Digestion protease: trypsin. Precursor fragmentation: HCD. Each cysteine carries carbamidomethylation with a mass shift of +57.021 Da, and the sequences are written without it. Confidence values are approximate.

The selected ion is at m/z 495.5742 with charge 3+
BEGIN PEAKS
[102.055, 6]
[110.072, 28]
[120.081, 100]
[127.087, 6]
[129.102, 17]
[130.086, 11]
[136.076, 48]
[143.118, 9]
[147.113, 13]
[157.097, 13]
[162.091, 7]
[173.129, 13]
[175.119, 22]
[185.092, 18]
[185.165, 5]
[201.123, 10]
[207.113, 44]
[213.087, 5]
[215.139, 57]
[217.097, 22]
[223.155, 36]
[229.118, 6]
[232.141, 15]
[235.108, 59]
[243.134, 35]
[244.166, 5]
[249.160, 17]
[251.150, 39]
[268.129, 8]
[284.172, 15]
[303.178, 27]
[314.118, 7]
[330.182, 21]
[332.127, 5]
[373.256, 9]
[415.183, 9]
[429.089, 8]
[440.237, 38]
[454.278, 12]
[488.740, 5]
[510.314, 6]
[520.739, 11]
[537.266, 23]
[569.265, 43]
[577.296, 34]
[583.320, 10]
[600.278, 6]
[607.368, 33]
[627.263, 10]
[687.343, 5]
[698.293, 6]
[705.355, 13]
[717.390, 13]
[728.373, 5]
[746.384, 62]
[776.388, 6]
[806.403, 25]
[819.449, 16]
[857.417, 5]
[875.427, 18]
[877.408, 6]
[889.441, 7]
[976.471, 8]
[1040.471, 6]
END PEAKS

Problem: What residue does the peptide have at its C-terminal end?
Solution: Arginine, written R.

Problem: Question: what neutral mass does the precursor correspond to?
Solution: Mass (neutral) 1483.701 Da, computed as (m/z − 1.00728) × 3.

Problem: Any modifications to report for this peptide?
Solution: Yes, the peptide is modified: oxidation on M6.

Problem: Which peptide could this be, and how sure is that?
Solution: FSIPSM(ox)TQHHAGR
Probability correct: 0.99
Other possibilities: none close

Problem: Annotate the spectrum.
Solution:
110.072	immonium H
120.081	immonium F
157.097	int PS-CO
173.129	int SI-CO
175.119	y1
185.092	int PS
201.123	int SI
207.113	a2
217.097	b2-H2O
232.141	y2
235.108	b2
303.178	y3
314.118	int PSM(ox)-H2O
330.182	b3-H2O
332.127	int PSM(ox)
440.237	y4
488.740	y9-CH4SO²⁺
520.739	y9²⁺
537.266	y10-CH4SO²⁺
569.265	y10²⁺
577.296	y5
698.293	int PSM(ox)TQH
705.355	y6
806.403	y7
889.441	y8-CH4SO
976.471	y9-CH4SO
1040.471	y9

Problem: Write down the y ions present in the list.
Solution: y1, y2, y3, y4, y5, y6, y7, y9 and y10.

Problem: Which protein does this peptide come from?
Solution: Leukocyte immunoglobulin-like receptor subfamily A member 6 (LILRA6, Q6PI73), residues 83 to 95.

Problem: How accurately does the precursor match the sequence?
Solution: Calculation gives m/z 495.5736, hence an error of +1.2 ppm.